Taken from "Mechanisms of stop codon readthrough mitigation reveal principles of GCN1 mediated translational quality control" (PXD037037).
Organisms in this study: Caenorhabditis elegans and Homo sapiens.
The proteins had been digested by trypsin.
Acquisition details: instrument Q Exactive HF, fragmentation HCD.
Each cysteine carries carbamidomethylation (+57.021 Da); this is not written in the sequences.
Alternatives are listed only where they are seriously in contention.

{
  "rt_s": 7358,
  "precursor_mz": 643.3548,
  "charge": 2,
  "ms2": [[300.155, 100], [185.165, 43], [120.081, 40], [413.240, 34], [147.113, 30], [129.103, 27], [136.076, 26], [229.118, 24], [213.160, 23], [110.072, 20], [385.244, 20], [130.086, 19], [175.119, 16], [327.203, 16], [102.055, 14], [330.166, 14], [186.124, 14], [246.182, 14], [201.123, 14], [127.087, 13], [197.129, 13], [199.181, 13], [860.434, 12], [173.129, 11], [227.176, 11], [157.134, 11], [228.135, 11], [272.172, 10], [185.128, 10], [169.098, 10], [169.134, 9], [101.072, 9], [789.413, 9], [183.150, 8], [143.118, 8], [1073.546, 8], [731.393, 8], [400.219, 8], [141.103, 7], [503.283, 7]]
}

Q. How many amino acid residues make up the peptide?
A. 12 residues long.

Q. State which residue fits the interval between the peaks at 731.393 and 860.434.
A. The step is 129.041; glutamate (E) has residue mass 129.043 and matches it.

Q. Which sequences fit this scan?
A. VLNVEDIAADVK (very high)

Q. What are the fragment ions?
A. 102.055 immonium E; 129.103 y_1-H2O; 130.086 y_1-NH3; 147.113 y_1; 185.165 a_2; 213.160 b_2; 246.182 y_2; 300.155 DIA internal; 327.203 b_3; 503.283 y_5; 731.393 y_7; 860.434 y_8; 1073.546 y_10

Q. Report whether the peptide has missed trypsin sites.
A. None were missed.

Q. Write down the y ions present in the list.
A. y1, y2, y5, y7, y8 and y10.

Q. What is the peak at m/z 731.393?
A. m/z 731.393 is identified as y_7, representing the last 7 residues (DIAADVK), charge 1+.